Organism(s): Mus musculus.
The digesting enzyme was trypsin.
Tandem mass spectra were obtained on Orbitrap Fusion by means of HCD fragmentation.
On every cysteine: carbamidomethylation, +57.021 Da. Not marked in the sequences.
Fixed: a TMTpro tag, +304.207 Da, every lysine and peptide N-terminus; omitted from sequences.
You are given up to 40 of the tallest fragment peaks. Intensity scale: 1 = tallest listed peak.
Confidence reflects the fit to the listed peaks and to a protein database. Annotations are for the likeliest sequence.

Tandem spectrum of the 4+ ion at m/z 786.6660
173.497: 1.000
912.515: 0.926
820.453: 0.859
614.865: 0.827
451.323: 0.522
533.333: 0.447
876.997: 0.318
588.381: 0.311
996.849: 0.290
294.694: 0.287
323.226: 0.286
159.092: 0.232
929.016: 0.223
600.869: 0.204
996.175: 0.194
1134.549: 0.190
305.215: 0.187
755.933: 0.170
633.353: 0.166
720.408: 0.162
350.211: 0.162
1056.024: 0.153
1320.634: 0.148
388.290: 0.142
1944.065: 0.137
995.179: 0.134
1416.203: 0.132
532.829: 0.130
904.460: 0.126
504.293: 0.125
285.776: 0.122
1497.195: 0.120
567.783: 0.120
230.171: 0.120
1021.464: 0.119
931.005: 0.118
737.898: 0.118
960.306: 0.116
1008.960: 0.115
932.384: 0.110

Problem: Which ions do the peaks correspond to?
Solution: y1 +K = 451.323; y2 +H = 588.381; y2^2 = 294.694; y6 = 1134.549; y6^2 = 567.783; y7 +W = 1320.634; b3 +EAQ = 633.353; b4^2 +K = 533.333; b5^2 +Y = 614.865; b7^2 +PN = 720.408; b8^2 +A = 755.933; b9^2 +E = 820.453; b10^2 +L = 876.997; b11^2 +A = 912.515; y3-H2O^2 = 350.211; imm. W = 159.092; whole tag = 305.215

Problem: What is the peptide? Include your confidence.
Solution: EAQKYPNAELAWCQEEHK
Confidence: 0.99